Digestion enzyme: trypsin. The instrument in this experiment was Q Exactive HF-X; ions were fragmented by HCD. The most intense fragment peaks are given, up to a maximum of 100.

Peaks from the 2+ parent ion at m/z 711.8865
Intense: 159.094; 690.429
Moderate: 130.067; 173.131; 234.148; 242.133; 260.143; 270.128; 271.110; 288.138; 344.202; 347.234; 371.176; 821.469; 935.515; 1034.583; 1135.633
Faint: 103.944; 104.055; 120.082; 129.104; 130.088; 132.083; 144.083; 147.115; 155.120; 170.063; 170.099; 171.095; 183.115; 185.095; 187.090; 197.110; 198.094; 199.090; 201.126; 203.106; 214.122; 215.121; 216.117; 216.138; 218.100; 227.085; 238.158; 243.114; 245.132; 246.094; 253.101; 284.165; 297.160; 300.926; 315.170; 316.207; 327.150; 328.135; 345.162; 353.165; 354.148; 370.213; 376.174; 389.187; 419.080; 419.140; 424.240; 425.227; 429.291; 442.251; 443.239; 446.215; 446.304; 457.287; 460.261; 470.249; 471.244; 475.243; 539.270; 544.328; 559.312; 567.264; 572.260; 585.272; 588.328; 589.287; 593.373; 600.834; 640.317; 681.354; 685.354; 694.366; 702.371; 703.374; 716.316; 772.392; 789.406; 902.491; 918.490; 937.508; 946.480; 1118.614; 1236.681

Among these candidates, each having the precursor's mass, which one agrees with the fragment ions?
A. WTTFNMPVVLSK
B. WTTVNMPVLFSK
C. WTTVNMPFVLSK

C, WTTVNMPFVLSK.

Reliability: 99%
Explained peaks: 147.115 y1 | 234.148 y2 | 347.234 y3 | 446.304 y4 | 593.373 y5 | 690.429 y6 | 821.469 y7 | 935.515 y8 | 1034.583 y9 | 1135.633 y10 | 1236.681 y11 | 288.138 b2 | 389.187 b3 | 129.104 y1-H2O | 130.088 y1-NH3 | 216.138 y2-H2O | 918.490 y8-NH3 | 1118.614 y10-NH3 | 559.312 y10-H2O 2+ | 270.128 b2-H2O | 371.176 b3-H2O | 470.249 b4-H2O | 585.272 b5-NH3 | 716.316 b6-NH3 | 260.143 a2 | 703.374 precursor-NH3 2+ | 173.131 internal TV-CO | 183.115 internal TV-H2O | 185.095 internal TT-H2O | 201.126 internal TV | 203.106 internal TT | 214.122 internal VN | 218.100 internal NM-CO | 245.132 internal PF | 246.094 internal NM | 297.160 internal TVN-H2O | 315.170 internal TVN | 344.202 internal PFV | 345.162 internal VNM | 376.174 internal MPF | 446.215 internal TVNM | 457.287 internal PFVL | 475.243 internal MPFV | 104.055 immonium M | 120.082 immonium F | 159.094 immonium W